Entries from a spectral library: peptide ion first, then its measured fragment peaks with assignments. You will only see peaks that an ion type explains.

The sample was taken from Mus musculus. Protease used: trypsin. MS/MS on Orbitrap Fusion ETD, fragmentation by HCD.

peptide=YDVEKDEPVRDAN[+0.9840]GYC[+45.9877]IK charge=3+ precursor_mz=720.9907
129.102 99 y_1-H2O+
130.086 48 y_1-NH3+
136.075 100 Imm-Y
147.113 89 y_1+
251.103 30 a_2+
260.196 31 y_2+
279.098 69 b_2+
315.145 21 y_5++
629.280 34 y_5+
641.800 25 y_11++
706.323 22 y_12++
715.327 19 precursor-NH3+++
763.837 31 y_13++
764.342 35 y_13++ 13C
766.852 24 b_13++
827.884 54 y_14++
876.892 17 b_15++
892.409 35 y_15++
941.939 21 y_16++
942.437 30 y_16++ 13C
How sure: fairly high

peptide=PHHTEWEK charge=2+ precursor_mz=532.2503
129.102 30 y_1-H2O+
130.086 23 y_1-NH3+
147.113 31 y_1+
159.092 17 Imm-W
207.124 20 a_2+
235.119 100 b_2+
239.114 12 int HT
258.146 14 y_2-H2O+
275.126 13 int HH
276.156 12 y_2+
316.129 5 int EW
350.147 4 int HTE-H2O
368.157 11 int HTE
372.179 11 b_3+
406.195 7 y_6-H2O++
415.197 12 y_6++
417.178 4 int TEW
462.235 21 y_3+
474.722 9 y_7-H2O++
483.726 36 y_7++
505.216 4 int HHTE
523.247 6 precursor-H2O++
523.752 8 precursor-H2O++ 13C
554.235 9 int HTEW
573.269 8 y_4-H2O+
584.263 5 b_5-H2O+
591.281 12 y_4+
602.266 9 b_5+
692.325 36 y_5+
770.334 6 b_6-H2O+
788.347 8 b_6+
811.373 28 y_6-H2O+
829.384 97 y_6+
966.440 10 y_7+
How sure: high